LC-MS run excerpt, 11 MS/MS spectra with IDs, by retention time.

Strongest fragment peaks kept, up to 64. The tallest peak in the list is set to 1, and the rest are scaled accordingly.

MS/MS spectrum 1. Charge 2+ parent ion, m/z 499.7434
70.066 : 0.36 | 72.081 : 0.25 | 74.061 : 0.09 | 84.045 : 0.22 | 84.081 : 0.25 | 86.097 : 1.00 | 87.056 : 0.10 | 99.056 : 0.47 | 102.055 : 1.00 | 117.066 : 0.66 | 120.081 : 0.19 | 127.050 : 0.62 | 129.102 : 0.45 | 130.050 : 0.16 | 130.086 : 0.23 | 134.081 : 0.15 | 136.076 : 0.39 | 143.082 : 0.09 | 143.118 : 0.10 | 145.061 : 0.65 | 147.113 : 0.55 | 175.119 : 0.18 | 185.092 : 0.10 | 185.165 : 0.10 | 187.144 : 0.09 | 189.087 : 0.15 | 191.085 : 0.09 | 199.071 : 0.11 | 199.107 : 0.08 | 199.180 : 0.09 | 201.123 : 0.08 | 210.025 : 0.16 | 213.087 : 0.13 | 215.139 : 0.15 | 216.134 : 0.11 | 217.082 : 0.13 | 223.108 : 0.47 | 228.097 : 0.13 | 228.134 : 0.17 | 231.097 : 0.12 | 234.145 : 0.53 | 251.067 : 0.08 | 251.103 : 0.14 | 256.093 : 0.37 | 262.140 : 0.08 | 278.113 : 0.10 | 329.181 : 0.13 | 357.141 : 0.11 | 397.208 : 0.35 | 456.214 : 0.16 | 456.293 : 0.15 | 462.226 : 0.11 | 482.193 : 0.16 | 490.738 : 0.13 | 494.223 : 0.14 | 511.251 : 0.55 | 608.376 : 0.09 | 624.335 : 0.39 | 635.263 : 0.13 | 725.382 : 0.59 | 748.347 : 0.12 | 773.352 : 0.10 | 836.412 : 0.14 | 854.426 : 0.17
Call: GSETLNYSK
ID confidence: near certain
Formula: C42H67N11O17
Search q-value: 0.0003
Annotated peaks: 74.06 is T immonium, 84.05 is E-H2O immonium, 84.08 is K-NH3 immonium, 86.10 is L/I immonium, 87.06 is N immonium, 102.06 is E immonium, 117.07 is a(2), 127.05 is b(2)-H2O, 129.10 is y(1)-H2O, 130.09 is y(1)-NH3, 136.08 is Y immonium, 145.06 is b(2), 147.11 is y(1), 187.14 is int TL-CO, 189.09 is int SE-CO, 199.07 is int SE-H2O, 213.09 is int ET-H2O, 215.14 is int TL, 216.13 is y(2)-H2O, 217.08 is int SE, 223.11 is int YS-CO, 228.13 is int LN, 231.10 is int ET, 234.15 is y(2), 251.10 is int YS, 256.09 is b(3)-H2O, 278.11 is int NY, 329.18 is int TLN, 357.14 is b(4)-H2O, 397.21 is y(3), 462.23 is y(8)-H2O++, 490.74 is parent-H2O++, 494.22 is y(4)-NH3, 511.25 is y(4), 624.34 is y(5), 725.38 is y(6), 836.41 is y(7)-H2O, 854.43 is y(7)

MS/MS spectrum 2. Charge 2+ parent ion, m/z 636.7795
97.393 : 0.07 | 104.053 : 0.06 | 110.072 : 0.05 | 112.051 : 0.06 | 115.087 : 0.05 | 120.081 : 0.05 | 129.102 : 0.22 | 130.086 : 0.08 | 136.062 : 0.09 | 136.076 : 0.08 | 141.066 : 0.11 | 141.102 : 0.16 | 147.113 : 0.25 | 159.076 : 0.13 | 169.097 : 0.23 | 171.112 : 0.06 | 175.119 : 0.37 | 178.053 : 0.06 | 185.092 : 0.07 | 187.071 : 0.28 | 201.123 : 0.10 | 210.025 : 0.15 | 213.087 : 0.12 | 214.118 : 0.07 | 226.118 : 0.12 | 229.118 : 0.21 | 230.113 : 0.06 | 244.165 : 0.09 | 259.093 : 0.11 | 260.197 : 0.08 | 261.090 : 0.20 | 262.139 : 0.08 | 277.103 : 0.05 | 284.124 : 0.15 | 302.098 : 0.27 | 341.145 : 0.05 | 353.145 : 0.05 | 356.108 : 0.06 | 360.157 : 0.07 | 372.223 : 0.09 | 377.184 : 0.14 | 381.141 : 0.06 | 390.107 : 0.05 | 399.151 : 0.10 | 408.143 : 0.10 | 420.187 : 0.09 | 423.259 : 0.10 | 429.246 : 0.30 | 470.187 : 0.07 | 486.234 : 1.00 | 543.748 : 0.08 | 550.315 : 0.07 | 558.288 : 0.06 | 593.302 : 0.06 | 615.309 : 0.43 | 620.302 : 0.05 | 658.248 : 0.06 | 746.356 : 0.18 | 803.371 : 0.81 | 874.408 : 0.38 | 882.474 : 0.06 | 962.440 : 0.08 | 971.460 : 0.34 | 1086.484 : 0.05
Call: ADDPAGMGEGPQK
ID confidence: near certain
Formula: C51H81N15O21S
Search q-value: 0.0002
Annotated peaks: 104.05 is M immonium, 129.10 is y(1)-H2O, 130.09 is y(1)-NH3, 141.10 is int PA-CO, 147.11 is y(1), 159.08 is a(2), 169.10 is int PA, 185.09 is int DP-CO, 187.07 is b(2), 213.09 is int DP, 226.12 is int PQ, 284.12 is int DPA, 302.10 is b(3), 341.15 is int DPAG, 372.22 is y(3), 381.14 is b(4)-H2O, 399.15 is b(4), 429.25 is y(4), 470.19 is b(5), 486.23 is y(10)++, 543.75 is y(11)++, 558.29 is y(5), 615.31 is y(6), 658.25 is b(7), 746.36 is y(7), 803.37 is y(8), 874.41 is y(9), 971.46 is y(10), 1086.48 is y(11)

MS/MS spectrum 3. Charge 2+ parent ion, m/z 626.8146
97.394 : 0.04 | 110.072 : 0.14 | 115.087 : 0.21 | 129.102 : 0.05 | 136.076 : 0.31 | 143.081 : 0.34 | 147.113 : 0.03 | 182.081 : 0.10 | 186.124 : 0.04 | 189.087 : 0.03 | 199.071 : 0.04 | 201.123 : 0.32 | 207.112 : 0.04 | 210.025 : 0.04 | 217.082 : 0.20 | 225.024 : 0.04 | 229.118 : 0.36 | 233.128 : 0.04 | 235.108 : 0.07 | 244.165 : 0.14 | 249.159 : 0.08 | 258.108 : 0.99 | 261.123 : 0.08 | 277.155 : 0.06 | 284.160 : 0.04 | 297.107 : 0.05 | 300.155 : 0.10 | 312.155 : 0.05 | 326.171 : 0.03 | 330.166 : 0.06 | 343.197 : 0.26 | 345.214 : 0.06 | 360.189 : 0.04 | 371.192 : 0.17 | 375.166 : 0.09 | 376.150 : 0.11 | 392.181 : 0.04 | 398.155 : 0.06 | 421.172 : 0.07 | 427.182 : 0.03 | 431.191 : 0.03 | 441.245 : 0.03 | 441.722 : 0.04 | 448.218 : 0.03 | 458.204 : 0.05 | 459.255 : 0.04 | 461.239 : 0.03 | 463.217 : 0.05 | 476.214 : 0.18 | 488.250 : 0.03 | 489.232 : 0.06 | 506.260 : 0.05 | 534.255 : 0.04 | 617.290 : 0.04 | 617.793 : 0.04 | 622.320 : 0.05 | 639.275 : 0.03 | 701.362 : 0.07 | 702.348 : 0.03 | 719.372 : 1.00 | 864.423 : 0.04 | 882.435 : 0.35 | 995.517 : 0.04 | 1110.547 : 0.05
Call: AADLYPYNTPK
ID confidence: near certain
Formula: C58H85N13O18
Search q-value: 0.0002
Annotated peaks: 115.09 is a(2), 129.10 is y(1)-H2O, 136.08 is Y immonium, 143.08 is b(2), 147.11 is y(1), 201.12 is int DL-CO, 229.12 is int DL, 233.13 is int YP-CO, 244.17 is y(2), 249.16 is int LY-CO, 258.11 is b(3), 261.12 is int YP, 277.16 is int LY, 300.16 is int ADL, 343.20 is a(4), 345.21 is y(3), 360.19 is y(6)++, 371.19 is b(4), 375.17 is int PYN, 392.18 is int DLY, 441.25 is y(4)-H2O, 441.72 is y(7)++, 459.26 is y(4), 463.22 is int ADLY, 476.21 is int PYNT, 489.23 is int DLYP, 506.26 is a(5), 534.26 is b(5), 622.32 is y(5), 701.36 is y(6)-H2O, 702.35 is y(6)-NH3, 719.37 is y(6), 864.42 is y(7)-H2O, 882.44 is y(7), 995.52 is y(8), 1110.55 is y(9)

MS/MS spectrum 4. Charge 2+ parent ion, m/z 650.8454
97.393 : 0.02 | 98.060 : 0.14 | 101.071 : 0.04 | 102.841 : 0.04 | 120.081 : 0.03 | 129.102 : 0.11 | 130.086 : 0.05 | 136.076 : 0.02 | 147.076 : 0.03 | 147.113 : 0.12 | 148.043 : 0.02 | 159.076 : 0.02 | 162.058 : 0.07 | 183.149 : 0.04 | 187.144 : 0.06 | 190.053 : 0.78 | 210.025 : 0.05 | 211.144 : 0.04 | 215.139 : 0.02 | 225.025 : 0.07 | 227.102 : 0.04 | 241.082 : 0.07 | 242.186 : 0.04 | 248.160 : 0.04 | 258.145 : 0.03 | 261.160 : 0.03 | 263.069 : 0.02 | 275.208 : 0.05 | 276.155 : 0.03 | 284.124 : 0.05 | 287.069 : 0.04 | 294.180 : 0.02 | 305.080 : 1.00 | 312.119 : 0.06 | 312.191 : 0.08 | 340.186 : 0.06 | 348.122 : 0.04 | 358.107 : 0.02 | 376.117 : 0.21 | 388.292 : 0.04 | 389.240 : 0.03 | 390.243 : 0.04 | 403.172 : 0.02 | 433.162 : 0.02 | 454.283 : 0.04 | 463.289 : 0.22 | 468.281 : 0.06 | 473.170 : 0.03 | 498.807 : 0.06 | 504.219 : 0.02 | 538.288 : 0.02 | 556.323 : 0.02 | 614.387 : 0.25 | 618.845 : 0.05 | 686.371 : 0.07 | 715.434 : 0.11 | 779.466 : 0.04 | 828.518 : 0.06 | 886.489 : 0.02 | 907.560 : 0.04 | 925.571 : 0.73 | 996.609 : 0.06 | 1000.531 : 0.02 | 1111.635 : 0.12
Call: [Acetyl]-M[Oxidation]DAPLTPELKK
ID confidence: near certain
Formula: C57H97N13O19S
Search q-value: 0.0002
Annotated peaks: 129.10 is y(1)-H2O, 130.09 is y(1)-NH3, 147.11 is y(1), 162.06 is a(1), 183.15 is int PL-CO, 187.14 is int LT-CO, 190.05 is b(1), 211.14 is int PL, 215.14 is int LT, 227.10 is int PE, 241.08 is b(2)-CH4SO, 242.19 is int LK, 275.21 is y(2), 284.12 is int DAP, 287.07 is b(2)-H2O, 294.18 is int PLT-H2O, 305.08 is b(2), 312.12 is b(3)-CH4SO, 312.19 is int PLT, 340.19 is int PEL, 348.12 is a(3), 358.11 is b(3)-H2O, 376.12 is b(3), 388.29 is y(3), 454.28 is y(8)-H2O++, 463.29 is y(8)++, 468.28 is int PELK, 473.17 is b(4), 498.81 is y(9)++, 538.29 is int PLTPE, 556.32 is y(10)++, 614.39 is y(5), 618.85 is parent-CH4SO++, 715.43 is y(6), 828.52 is y(7), 907.56 is y(8)-H2O, 925.57 is y(8), 996.61 is y(9), 1111.64 is y(10)

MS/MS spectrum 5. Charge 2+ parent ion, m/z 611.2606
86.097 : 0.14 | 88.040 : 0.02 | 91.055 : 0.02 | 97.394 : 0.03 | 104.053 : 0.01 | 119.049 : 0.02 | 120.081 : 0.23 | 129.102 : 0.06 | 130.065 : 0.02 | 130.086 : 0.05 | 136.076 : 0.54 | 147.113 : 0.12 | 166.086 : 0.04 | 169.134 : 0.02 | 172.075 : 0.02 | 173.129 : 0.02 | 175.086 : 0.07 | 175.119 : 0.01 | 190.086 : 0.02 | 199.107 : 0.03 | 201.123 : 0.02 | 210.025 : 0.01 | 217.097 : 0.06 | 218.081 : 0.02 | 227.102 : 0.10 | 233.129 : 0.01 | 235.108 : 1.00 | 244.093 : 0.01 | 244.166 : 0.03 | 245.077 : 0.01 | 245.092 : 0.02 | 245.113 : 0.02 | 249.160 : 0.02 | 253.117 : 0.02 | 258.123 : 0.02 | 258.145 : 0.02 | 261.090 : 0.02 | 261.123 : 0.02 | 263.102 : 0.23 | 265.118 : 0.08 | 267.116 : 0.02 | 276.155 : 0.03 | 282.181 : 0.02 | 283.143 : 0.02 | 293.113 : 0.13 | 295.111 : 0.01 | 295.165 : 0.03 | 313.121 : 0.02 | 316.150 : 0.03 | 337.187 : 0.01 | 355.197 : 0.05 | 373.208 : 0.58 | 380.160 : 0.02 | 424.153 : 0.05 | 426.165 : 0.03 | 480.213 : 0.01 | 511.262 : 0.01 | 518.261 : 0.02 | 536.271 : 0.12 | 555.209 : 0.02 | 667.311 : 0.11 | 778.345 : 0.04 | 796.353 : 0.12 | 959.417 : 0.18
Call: DFYEMYPEK
ID confidence: near certain
Formula: C57H76N10O18S
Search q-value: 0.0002
Annotated peaks: 88.04 is a(1), 104.05 is M immonium, 120.08 is F immonium, 129.10 is y(1)-H2O, 130.09 is y(1)-NH3, 136.08 is Y immonium, 147.11 is y(1), 199.11 is int PE-CO, 227.10 is int PE, 233.13 is int YP-CO, 235.11 is a(2), 245.09 is b(2)-H2O, 258.15 is y(2)-H2O, 261.09 is int EM, 261.12 is int YP, 263.10 is b(2), 265.12 is int YE-CO, 267.12 is int MY-CO, 276.16 is y(2), 293.11 is int YE, 295.11 is int MY, 355.20 is y(3)-H2O, 373.21 is y(3), 424.15 is int YEM, 426.17 is b(3), 480.21 is y(7)++, 518.26 is y(4)-H2O, 536.27 is y(4), 555.21 is b(4), 667.31 is y(5), 778.35 is y(6)-H2O, 796.35 is y(6), 959.42 is y(7)

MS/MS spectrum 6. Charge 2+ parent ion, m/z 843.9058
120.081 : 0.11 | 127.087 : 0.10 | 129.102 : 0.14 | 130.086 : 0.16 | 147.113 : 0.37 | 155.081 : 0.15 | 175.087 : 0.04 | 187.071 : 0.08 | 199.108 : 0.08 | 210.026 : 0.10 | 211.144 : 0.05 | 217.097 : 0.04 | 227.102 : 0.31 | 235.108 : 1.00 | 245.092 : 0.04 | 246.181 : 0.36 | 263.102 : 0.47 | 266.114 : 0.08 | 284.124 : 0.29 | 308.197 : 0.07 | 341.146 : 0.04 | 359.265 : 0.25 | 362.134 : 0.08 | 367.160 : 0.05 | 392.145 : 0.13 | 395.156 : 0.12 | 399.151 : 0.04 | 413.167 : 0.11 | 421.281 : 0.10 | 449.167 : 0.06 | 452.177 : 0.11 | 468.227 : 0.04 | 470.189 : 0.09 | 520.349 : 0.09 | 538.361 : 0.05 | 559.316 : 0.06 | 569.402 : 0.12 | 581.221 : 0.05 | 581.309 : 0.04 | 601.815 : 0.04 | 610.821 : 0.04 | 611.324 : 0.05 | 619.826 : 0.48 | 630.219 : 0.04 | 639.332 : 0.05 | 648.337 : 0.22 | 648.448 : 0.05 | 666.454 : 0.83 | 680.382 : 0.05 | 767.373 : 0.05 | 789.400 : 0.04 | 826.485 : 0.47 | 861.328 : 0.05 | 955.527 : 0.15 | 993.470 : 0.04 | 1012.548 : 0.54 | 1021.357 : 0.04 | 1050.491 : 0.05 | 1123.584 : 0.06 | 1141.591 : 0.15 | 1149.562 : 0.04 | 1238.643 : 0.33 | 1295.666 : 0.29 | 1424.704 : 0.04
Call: DFEGPEGEC[Carbamidomethyl]PPLLVK
ID confidence: near certain
Formula: C75H115N17O25S
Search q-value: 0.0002
Annotated peaks: 120.08 is F immonium, 127.09 is int GP-CO, 129.10 is y(1)-H2O, 130.09 is y(1)-NH3, 147.11 is y(1), 155.08 is int GP, 187.07 is int EG, 199.11 is int PE-CO, 211.14 is int PL, 227.10 is int PE, 235.11 is a(2), 245.09 is b(2)-H2O, 246.18 is y(2), 263.10 is b(2), 266.11 is int EGP-H2O, 284.12 is int EGP, 308.20 is int PPL, 341.15 is int GPEG, 359.27 is y(3), 392.15 is b(3), 413.17 is int EGPE, 421.28 is int PPLL, 449.17 is b(4), 468.23 is int C[Carbamidomethyl]PPL, 520.35 is int PPLLV, 569.40 is y(5), 610.82 is y(11)-H2O++, 611.32 is y(11)-H2O++ isotope, 619.83 is y(11)++, 639.33 is y(12)-H2O++, 648.34 is y(12)++, 666.45 is y(6), 826.49 is y(7), 861.33 is b(8), 955.53 is y(8), 1012.55 is y(9), 1021.36 is b(9), 1123.58 is y(10)-H2O, 1141.59 is y(10), 1238.64 is y(11), 1295.67 is y(12), 1424.70 is y(13)

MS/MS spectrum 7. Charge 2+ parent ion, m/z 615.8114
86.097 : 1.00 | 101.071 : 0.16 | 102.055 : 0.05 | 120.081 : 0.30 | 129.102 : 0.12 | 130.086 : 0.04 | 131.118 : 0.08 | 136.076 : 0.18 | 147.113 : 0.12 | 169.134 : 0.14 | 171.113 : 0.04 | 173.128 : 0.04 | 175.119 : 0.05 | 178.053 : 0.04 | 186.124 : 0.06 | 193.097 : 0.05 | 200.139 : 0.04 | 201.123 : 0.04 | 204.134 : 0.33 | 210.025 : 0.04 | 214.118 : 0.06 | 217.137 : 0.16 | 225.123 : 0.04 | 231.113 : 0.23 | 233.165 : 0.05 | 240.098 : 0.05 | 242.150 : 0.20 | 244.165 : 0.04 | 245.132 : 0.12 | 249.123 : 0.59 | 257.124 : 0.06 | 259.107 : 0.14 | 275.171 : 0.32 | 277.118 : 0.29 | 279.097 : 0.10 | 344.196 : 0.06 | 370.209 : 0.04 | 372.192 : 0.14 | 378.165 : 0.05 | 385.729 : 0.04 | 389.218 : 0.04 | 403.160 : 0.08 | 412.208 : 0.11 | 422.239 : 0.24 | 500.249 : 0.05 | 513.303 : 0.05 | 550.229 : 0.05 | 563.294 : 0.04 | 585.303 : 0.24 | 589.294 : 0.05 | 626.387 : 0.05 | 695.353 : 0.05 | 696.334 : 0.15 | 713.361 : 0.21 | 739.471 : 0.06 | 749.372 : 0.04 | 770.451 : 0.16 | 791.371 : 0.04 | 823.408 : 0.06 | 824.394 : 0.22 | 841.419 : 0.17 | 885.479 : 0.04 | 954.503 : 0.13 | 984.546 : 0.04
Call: EFLQQYFAGK
ID confidence: near certain
Formula: C59H83N13O16
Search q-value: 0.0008
Annotated peaks: 86.10 is L/I immonium, 101.07 is Q immonium, 102.06 is a(1), 120.08 is F immonium, 129.10 is y(1)-H2O, 130.09 is y(1)-NH3, 136.08 is Y immonium, 147.11 is y(1), 186.12 is y(2)-H2O, 204.13 is y(2), 242.15 is int LQ, 249.12 is a(2), 257.12 is int QQ, 259.11 is b(2)-H2O, 275.17 is y(3), 277.12 is b(2), 370.21 is int LQQ, 372.19 is b(3)-H2O, 389.22 is int FLQ, 422.24 is y(4), 500.25 is b(4)-H2O, 585.30 is y(5), 696.33 is y(6)-NH3, 713.36 is y(6), 791.37 is b(6)-H2O, 824.39 is y(7)-NH3, 841.42 is y(7), 954.50 is y(8)

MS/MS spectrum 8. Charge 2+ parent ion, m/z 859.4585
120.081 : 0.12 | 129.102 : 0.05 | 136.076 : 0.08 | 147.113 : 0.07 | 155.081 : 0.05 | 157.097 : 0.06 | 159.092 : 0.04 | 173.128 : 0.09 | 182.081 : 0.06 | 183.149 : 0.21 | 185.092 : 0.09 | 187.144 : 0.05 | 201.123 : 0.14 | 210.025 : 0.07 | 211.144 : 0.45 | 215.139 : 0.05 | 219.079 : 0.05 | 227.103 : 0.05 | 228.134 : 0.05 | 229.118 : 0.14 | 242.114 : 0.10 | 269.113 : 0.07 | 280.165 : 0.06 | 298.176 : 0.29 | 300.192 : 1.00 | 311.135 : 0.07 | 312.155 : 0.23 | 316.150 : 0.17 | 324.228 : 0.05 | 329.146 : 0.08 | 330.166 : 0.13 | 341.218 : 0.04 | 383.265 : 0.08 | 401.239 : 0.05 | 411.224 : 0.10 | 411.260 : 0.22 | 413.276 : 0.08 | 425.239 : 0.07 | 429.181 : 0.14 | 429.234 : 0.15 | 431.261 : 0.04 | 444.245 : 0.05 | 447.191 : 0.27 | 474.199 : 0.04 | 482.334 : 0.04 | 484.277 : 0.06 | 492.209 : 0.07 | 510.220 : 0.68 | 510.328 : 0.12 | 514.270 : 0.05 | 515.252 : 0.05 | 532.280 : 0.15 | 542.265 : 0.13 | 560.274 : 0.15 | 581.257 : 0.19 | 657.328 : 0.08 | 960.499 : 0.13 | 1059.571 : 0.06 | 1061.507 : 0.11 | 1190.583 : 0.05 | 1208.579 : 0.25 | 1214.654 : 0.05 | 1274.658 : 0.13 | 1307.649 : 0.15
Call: SPLLVFSDADLENAVK
ID confidence: very likely
Formula: C77H124N18O26
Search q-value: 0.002
Annotated peaks: 120.08 is F immonium, 129.10 is y(1)-H2O, 147.11 is y(1), 157.10 is a(2), 185.09 is b(2), 280.17 is b(3)-H2O, 298.18 is b(3), 300.19 is y(3)-NH3, 324.23 is int PLL, 383.27 is a(4), 411.26 is b(4), 431.26 is y(4), 482.33 is a(5), 510.33 is b(5), 1061.51 is y(10), 1208.58 is y(11), 1307.65 is y(12)

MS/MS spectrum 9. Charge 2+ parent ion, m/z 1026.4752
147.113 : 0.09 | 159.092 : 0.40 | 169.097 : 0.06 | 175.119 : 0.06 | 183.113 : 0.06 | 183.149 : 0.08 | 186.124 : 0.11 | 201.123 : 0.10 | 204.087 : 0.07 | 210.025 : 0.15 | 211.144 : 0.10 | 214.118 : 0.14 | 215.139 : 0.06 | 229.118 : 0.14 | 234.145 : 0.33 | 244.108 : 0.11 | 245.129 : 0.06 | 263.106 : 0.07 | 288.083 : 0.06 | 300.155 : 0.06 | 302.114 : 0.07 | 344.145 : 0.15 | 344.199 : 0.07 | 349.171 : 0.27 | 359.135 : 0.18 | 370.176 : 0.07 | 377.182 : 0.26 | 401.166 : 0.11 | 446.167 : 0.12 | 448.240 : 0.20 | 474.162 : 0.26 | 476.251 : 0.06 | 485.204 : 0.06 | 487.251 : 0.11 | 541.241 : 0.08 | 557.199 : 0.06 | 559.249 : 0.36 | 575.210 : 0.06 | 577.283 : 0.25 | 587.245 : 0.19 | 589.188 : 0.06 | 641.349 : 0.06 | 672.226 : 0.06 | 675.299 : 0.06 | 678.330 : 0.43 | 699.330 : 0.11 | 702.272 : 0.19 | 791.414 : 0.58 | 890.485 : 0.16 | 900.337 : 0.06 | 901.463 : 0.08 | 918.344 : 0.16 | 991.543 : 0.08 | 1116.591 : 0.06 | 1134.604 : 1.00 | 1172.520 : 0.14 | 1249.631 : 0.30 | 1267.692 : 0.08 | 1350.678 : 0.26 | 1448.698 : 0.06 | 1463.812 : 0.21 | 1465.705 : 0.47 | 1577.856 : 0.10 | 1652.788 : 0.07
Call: LDDGWDTDPFVLTEVDSK
ID confidence: near certain
Formula: C91H134N20O34
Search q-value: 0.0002
Annotated peaks: 147.11 is y(1), 159.09 is W immonium, 201.12 is a(2), 215.14 is int LT, 229.12 is b(2), 234.15 is y(2), 244.11 is int GW, 245.13 is int PF, 288.08 is int DDG, 302.11 is int WD, 344.15 is b(3), 344.20 is int PFV, 349.17 is y(3), 359.14 is int DGW, 401.17 is b(4), 448.24 is y(4), 474.16 is int DDGW, 559.25 is a(5), 577.28 is y(5), 587.25 is b(5), 678.33 is y(6), 702.27 is b(6), 791.41 is y(7), 890.49 is y(8), 900.34 is b(8)-H2O, 918.34 is b(8), 1116.59 is y(10)-H2O, 1134.60 is y(10), 1249.63 is y(11), 1350.68 is y(12), 1465.71 is y(13)

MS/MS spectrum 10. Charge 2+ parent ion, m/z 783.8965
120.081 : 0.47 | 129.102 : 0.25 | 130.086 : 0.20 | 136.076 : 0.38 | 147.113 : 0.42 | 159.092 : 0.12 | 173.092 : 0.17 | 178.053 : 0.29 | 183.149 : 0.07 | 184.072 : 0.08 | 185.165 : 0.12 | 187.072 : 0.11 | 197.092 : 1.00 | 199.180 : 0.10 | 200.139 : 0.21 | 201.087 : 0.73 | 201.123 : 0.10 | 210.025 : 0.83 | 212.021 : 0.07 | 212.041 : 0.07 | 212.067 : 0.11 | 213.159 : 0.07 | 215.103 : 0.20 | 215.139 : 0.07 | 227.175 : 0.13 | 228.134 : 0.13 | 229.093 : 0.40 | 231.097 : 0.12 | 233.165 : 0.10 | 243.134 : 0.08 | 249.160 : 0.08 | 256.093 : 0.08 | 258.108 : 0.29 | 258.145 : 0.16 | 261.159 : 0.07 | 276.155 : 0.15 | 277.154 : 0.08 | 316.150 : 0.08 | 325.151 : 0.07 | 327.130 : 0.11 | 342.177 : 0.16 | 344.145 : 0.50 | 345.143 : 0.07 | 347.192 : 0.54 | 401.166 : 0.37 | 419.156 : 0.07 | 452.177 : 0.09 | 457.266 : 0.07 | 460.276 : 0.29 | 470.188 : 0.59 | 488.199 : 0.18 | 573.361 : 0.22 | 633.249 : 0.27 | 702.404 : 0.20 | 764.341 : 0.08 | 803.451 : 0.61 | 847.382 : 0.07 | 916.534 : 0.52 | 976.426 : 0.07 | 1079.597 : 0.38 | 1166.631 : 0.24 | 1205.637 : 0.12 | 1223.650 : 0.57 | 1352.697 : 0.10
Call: [Acetyl]-TAEGSYLTELLAEK
ID confidence: near certain
Formula: C69H111N15O26
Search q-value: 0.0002
Annotated peaks: 129.10 is y(1)-H2O, 130.09 is y(1)-NH3, 136.08 is Y immonium, 147.11 is y(1), 173.09 is int AE-CO, 187.07 is int EG, 197.09 is b(2)-H2O, 199.18 is int LL-CO, 201.09 is int AE, 215.10 is b(2), 215.14 is int LT, 227.18 is int LL, 231.10 is int TE, 243.13 is int EL, 249.16 is int YL-CO, 258.11 is int AEG, 258.15 is y(2)-H2O, 276.16 is y(2), 277.15 is int YL, 316.15 is a(3), 344.15 is b(3), 345.14 is int AEGS, 347.19 is y(3), 401.17 is b(4), 457.27 is int LTEL, 460.28 is y(4), 470.19 is b(5)-H2O, 488.20 is b(5), 573.36 is y(5), 633.25 is b(6)-H2O, 702.40 is y(6), 764.34 is b(7), 803.45 is y(7), 847.38 is b(8)-H2O, 916.53 is y(8), 976.43 is b(9)-H2O, 1079.60 is y(9), 1166.63 is y(10), 1205.64 is y(11)-H2O, 1223.65 is y(11), 1352.70 is y(12)

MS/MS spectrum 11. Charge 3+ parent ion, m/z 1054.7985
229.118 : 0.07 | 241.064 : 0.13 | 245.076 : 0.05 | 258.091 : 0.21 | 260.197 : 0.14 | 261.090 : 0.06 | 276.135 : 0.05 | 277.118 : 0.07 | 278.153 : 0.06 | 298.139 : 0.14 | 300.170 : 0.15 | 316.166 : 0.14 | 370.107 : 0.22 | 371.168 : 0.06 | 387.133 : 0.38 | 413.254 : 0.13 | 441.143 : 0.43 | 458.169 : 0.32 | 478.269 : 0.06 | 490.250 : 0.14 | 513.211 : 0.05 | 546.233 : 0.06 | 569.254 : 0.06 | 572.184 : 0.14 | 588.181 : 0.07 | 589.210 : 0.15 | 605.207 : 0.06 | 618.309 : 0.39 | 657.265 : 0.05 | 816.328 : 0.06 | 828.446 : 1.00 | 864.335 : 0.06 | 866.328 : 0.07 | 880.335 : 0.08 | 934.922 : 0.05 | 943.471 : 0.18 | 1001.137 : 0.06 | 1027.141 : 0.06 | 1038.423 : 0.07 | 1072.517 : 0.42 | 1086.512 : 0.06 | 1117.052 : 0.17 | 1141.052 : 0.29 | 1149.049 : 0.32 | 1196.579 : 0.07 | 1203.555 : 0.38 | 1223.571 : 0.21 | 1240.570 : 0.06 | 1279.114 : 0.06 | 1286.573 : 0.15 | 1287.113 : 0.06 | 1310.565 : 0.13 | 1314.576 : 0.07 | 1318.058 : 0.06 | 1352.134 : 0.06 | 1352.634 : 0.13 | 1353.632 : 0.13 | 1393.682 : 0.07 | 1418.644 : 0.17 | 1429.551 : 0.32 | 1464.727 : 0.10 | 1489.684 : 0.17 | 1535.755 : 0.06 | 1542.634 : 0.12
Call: SGNGMVEYAEFEDLMASQMEDPLGADDLK
ID confidence: very likely
Formula: C133H204N32O51S3
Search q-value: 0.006
Annotated peaks: 260.20 is y(2), 316.17 is int LMA, 490.25 is y(4), 546.23 is b(6), 569.25 is int PLGADD, 618.31 is y(6), 657.27 is b(7)-H2O, 828.45 is y(8), 943.47 is y(9), 1038.42 is b(10), 1072.52 is y(10), 1203.56 is y(11), 1314.58 is y(12)-NH3, 1418.64 is y(13), 1429.55 is b(13), 1489.68 is y(14), 1542.63 is b(14)

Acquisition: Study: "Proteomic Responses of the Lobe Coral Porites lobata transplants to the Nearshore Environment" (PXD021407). Origin (species): Porites lobata. Recorded for this sample: material: coral fragment; extract: host S9 post-mitochondrial protein fraction, tryptic digest. Peptides were generated by digestion with trypsin. Fragmentation: HCD; instrument: Q Exactive.